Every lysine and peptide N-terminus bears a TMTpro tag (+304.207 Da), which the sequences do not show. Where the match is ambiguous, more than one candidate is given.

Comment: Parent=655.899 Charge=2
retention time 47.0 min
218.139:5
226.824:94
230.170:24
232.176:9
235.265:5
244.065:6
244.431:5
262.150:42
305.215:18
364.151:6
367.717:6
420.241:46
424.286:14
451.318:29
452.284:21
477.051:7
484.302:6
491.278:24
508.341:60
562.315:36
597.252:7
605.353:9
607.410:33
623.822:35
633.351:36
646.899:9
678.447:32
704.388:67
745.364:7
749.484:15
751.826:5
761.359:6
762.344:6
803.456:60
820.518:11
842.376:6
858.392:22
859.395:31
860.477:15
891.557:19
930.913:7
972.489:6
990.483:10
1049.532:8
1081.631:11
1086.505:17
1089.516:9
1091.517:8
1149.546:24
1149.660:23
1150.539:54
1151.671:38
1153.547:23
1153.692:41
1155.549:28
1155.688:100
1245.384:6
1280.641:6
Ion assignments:
- y1 +K, 451.32
- y2 +G, 508.34
- y3 +V, 607.41
- y4 +A, 678.45
- y5 +A, 749.48
- y6 +A, 820.52
- y7 +A, 891.56
- b1 +D, 420.24
- b2 +A, 491.28
- b3 +A, 562.32
- b4 +A, 633.35
- b5 +A, 704.39
- b6 +V, 803.46
- b7 +G, 860.48
- a4, 605.35
- precursor-H2O 2+, 646.90
- whole tag, 305.22
Best candidate: DAAAAVGK
Estimated confidence: 99%
Elemental formula: C45[13C]14H101N11[15N]4O17; Residues whose order the peaks leave open: none

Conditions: The protease used was trypsin. MS/MS acquired on Orbitrap Fusion Lumos.